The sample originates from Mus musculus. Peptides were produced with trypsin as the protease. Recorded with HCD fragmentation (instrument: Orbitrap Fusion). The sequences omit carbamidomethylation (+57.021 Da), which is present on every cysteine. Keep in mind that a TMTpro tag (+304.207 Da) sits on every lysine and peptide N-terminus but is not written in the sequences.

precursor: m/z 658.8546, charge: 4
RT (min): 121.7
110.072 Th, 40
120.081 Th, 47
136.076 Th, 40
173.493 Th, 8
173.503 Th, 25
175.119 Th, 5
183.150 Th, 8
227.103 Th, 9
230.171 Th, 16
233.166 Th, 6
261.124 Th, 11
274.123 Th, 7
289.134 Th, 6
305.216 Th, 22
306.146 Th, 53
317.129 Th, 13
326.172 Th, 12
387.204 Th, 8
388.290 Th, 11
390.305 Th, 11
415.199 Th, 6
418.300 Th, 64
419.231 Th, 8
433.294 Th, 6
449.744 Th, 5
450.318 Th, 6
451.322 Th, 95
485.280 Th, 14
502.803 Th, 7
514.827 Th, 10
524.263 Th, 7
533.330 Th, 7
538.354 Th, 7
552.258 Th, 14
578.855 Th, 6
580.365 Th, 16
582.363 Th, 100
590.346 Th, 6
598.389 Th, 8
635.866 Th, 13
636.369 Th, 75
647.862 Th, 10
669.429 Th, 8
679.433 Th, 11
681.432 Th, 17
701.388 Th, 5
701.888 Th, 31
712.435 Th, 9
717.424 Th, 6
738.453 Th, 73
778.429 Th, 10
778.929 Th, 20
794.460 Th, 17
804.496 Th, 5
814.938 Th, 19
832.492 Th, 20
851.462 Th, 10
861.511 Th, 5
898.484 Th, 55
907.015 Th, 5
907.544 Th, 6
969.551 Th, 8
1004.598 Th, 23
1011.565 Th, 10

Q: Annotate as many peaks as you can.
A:
y1: 451.322
y2: 598.389
y3: 712.435
b3++: 433.294
b4++: 514.827
b5++: 578.855
b6++: 636.369
b7++: 701.888
b9++: 814.938
Imm-F: 120.081
Imm-Y: 136.076
tag ion: 305.216

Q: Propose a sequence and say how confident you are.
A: KAGYQDMPEYENFK
P(correct): 0.99